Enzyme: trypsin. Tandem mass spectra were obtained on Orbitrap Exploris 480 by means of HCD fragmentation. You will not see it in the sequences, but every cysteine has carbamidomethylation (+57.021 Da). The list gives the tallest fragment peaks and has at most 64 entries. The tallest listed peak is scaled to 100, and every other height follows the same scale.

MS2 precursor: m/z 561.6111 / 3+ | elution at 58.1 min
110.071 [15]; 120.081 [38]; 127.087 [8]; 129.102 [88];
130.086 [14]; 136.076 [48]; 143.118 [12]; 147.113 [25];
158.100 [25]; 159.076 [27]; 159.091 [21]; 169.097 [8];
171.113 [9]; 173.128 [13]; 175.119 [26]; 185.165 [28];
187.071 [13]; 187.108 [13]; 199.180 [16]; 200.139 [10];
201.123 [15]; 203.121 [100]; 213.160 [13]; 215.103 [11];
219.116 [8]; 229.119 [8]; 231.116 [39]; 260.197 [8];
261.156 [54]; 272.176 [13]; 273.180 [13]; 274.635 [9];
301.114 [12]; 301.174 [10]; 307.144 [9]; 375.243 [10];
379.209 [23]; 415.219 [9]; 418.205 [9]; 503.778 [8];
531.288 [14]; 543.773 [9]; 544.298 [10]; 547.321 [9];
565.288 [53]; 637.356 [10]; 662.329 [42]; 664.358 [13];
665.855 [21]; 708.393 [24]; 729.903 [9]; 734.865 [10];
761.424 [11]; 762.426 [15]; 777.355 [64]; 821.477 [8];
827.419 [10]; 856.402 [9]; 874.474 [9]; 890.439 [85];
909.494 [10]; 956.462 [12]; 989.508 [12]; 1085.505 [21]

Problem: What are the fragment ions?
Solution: y1 +R at 175.119 | y3 +GF at 379.209 | y4 +W at 565.288 | y5 +V at 664.358 | y6 +Y at 827.419 | y7 +E at 956.462 | y8 +E at 1085.505 | y12^2 at 734.865 | b2 +VD at 215.103 | b8 at 856.402 | y4-NH3^2 at 274.635 | a2 at 187.108 | F immonium at 120.081 | Y immonium at 136.076 | W immonium at 159.091

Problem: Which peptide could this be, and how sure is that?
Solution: VDGPTKEEYVWGFR 0.99
Another precursor seems to contribute: DANLADVYIK [z=2] - y1 at 147.113 | b2 at 187.071 | y2 at 260.197 | b3 at 301.114 | y5 at 637.356 | y6 at 708.393 | y7 at 821.477